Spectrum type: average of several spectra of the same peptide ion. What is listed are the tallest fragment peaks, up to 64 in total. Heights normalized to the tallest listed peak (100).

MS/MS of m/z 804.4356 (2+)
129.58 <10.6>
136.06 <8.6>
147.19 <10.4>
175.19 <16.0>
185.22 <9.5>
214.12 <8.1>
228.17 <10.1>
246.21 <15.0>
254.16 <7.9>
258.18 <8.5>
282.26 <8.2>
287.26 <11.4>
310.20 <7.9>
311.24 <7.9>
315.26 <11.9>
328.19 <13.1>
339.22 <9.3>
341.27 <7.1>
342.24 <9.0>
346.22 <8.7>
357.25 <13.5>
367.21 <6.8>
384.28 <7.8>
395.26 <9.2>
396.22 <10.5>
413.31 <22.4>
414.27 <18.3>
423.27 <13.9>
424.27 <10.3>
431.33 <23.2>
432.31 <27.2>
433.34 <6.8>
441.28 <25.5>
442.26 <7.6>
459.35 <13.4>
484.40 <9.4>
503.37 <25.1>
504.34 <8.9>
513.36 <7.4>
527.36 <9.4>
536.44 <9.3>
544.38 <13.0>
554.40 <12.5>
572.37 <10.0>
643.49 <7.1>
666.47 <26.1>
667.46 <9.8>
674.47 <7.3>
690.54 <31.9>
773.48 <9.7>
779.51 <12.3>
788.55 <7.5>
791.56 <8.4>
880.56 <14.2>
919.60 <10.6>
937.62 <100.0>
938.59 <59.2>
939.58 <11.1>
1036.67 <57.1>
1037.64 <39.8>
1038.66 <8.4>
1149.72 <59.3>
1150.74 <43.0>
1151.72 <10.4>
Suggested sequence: GSSGGILVGTLYAGEVK - secure
Modifications: none; Theoretical neutral mass: 1606.8566 Da
Explained peaks:
mz,ion
937.62,y_9
1149.72,y_11
938.59,y_9 iso1
1036.67,y_10
1150.74,y_11 iso1
1037.64,y_10 iso1
432.31,y_4
666.47,y_6
441.28,b_6-H2O
503.37,y_5
431.33,a_6
246.21,y_2
880.56,y_8
357.25,y_3-H2O
459.35,b_6
328.19,b_5-H2O
544.38,a_7
554.40,b_7-H2O
779.51,y_7
919.60,y_9-H2O
147.19,y_1
228.17,y_2-H2O
572.37,b_7
667.46,y_6 iso1
504.34,y_5 iso1
346.22,b_5
136.06,imm(Y)
214.12,b_3-H2O
643.49,a_8
433.34,y_4 iso1

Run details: The biological material was derived from Zea mays. Spectra were acquired by HCD fragmentation. Fragment masses are of low resolution, good to about 0.5 m/z.